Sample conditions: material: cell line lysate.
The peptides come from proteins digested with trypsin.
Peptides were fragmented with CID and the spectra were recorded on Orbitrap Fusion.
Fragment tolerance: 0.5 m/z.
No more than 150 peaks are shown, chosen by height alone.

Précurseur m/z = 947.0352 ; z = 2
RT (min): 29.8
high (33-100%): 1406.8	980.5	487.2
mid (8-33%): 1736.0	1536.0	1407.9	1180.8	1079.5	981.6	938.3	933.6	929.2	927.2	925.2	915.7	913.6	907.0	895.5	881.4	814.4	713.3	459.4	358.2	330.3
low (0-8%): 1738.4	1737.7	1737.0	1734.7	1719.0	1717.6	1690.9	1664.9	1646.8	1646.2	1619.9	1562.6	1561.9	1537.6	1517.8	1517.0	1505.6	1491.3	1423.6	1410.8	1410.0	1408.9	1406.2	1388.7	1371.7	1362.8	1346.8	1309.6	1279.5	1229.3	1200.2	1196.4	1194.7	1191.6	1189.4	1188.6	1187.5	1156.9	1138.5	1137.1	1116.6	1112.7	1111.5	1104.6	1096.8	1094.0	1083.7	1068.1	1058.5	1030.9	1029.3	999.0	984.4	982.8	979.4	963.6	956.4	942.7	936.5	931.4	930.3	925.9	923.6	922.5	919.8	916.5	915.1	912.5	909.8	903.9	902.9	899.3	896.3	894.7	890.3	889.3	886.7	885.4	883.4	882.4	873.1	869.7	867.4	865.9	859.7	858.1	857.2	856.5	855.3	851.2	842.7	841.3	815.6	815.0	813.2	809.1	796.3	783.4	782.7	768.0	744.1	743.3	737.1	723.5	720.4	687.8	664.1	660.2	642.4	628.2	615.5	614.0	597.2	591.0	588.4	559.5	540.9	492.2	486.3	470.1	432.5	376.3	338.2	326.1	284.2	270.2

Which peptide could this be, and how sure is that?
[TMT6plex]-QEPETVPTPALLNVR
Match confidence: confident

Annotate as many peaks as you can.
1406.8 -> y13, 980.5 -> y9, 487.2 -> b2, 913.6 -> b6, 1536.0 -> y14, 1180.8 -> y11, 358.2 -> b1, 1407.9 -> y13 M+1, 713.3 -> b4, 938.3 -> prec-H2O^2+, 459.4 -> a2, 1079.5 -> y10, 330.3 -> a1, 814.4 -> b5, 895.5 -> b6-H2O, 981.6 -> y9 M+1, 1111.5 -> b8, 896.3 -> b6-H2O M+1, 1719.0 -> b14, 1619.9 -> b13, 796.3 -> b5-H2O, 1388.7 -> y13-H2O, 1517.8 -> y14-H2O, 1309.6 -> y12, 1191.6 -> b9-NH3